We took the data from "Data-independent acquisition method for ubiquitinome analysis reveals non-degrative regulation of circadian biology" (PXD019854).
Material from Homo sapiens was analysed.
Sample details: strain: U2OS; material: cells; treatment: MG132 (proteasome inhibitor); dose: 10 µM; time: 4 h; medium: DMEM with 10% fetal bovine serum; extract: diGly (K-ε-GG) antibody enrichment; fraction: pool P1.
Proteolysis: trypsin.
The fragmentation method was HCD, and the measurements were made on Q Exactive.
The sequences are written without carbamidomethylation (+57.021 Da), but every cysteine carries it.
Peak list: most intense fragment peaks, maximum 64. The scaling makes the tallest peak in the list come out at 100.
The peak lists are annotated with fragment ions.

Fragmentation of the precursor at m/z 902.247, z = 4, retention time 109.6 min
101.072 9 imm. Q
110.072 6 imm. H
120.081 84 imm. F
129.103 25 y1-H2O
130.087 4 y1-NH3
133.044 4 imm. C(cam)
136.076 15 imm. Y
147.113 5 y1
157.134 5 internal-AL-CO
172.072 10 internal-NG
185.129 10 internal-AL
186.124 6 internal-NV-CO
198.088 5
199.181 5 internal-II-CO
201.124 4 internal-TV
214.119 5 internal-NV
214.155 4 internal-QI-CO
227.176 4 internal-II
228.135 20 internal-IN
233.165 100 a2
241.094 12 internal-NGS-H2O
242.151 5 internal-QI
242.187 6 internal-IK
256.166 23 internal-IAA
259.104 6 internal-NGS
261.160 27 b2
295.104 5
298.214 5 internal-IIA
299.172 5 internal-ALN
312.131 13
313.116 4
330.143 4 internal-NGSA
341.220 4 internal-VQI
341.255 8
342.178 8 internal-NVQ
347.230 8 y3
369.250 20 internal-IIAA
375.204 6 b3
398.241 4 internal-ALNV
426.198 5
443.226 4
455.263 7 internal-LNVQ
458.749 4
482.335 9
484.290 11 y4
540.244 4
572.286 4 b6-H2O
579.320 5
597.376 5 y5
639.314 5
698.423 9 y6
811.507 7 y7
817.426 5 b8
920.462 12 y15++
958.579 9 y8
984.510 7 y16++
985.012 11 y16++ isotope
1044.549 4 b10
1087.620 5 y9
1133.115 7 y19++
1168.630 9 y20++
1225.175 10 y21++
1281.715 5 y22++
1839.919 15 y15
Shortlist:
- FINGSALNVQIIAALIKPFGQCYEFLTLHTVK (99%)
Modifications: only the fixed ones; Formula: C169H265N41O44S; Monoisotopic mass: 3604.9480 Da; Share of listed intensity explained: 90%; Bond coverage: 17 of 31; Protein's organism: Homo sapiens; Precursor neutral mass: 3604.959 Da; Residues the ladder does not order: F1-I2, G4-N8, V9-Q10, A14-I16, P18-Y23, T30-V31